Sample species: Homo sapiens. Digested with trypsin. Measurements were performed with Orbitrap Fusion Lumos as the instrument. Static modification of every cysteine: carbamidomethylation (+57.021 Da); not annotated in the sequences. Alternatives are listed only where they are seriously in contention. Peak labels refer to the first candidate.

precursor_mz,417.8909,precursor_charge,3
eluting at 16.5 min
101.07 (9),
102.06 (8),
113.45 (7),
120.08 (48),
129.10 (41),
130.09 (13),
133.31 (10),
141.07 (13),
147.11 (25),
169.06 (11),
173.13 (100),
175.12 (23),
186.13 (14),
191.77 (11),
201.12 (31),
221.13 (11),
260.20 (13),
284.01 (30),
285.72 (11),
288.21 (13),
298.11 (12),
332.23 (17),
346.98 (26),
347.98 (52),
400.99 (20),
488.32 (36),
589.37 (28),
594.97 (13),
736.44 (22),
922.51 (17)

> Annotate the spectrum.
[(147.11, "y(1) +K"), (332.23, "y(3) +GK"), (488.32, "y(5) +GV"), (589.37, "y(6) +T"), (736.44, "y(7) +F"), (922.51, "y(9) +GE"), (201.12, "b(2) +TV"), (129.10, "y(1)-H2O"), (130.09, "y(1)-NH3"), (173.13, "a(2)"), (186.13, "int GK"), (102.06, "Imm-E"), (120.08, "Imm-F")]

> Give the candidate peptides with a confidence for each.
#1 TVEGEFTGVGKK: very strong

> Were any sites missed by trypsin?
Missed cleavage count: 1; located after K11.

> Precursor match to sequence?
The theoretical m/z is 417.8908, which gives an error of +0.2 ppm.